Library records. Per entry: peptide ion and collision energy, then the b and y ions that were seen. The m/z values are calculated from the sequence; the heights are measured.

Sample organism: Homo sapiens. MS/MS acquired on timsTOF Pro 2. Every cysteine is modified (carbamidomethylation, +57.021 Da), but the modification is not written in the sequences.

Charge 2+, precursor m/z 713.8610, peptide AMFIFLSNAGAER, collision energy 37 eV
'350.153': 35 "b3+"
'432.220': 45 "y4+"
'463.237': 19 "b4+"
'503.257': 52 "y5+"
'610.306': 75 "b5+"
'617.300': 25 "y6+"
'704.332': 88 "y7+"
'723.390': 65 "b6+"
'817.416': 100 "y8+"
'964.485': 38 "y9+"
'1077.569': 70 "y10+"
'1224.637': 43 "y11+"

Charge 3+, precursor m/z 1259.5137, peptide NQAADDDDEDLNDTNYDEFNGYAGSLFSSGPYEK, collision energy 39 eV
'276.155': 100 "y2+"
'385.183': 30 "b4+"
'500.210': 52 "b5+"
'536.271': 70 "y4+"
'593.293': 90 "y5+"
'615.237': 22 "b6+"
'680.325': 46 "y6+"
'730.264': 44 "b7+"
'731.846': 55 "y14++"
'767.357': 53 "y7+"
'788.868': 50 "y15++"
'845.291': 8 "b8+"
'862.402': 54 "y16++"
'914.425': 40 "y8+"
'974.333': 17 "b9+"
'1027.510': 56 "y9+"
'1065.968': 52 "y19++"
'1089.360': 12 "b10+"
'1114.542': 50 "y10+"
'1122.990': 70 "y20++"
'1171.563': 39 "y11+"
'1173.513': 95 "y21++"
'1202.444': 17 "b11+"
'1231.027': 43 "y22++"
'1242.600': 17 "y12+"
'1288.048': 28 "y23++"
'1316.487': 35 "b12+"
'1344.590': 54 "y24++"
'1431.514': 57 "b13+"
'1462.685': 58 "y14+"
'1532.562': 41 "b14+"
'1576.728': 9 "y15+"

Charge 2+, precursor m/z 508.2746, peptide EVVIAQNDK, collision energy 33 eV
'262.140': 47 "y2+"
'376.183': 43 "y3+"
'504.241': 48 "y4+"
'575.278': 100 "y5+"
'688.362': 86 "y6+"
'787.431': 26 "y7+"

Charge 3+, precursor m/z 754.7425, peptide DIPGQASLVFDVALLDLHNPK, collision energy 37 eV
'229.118': 100 "b2+"
'244.166': 68 "y2+"
'326.171': 36 "b3+"
'362.193': 71 "y6++"
'418.735': 77 "y7++"
'608.352': 46 "y5+"
'617.843': 74 "y11++"
'723.378': 39 "y6+"
'740.912': 81 "y13++"
'797.454': 70 "y14++"
'836.462': 58 "y7+"
'840.970': 76 "y15++"
'949.547': 40 "y8+"
'969.028': 55 "y18++"
'1017.555': 90 "y19++"
'1020.584': 50 "y9+"
'1234.679': 42 "y11+"

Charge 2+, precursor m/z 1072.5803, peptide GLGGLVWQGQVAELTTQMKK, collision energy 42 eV
'398.240': 98 "b5+"
'497.308': 87 "b6+"
'683.388': 69 "b7+"
'736.402': 49 "y6+"
'868.468': 100 "b9+"
'996.526': 79 "b10+"
'1049.566': 52 "y9+"
'1166.632': 13 "b12+"
'1276.693': 22 "y11+"
'1333.714': 44 "y12+"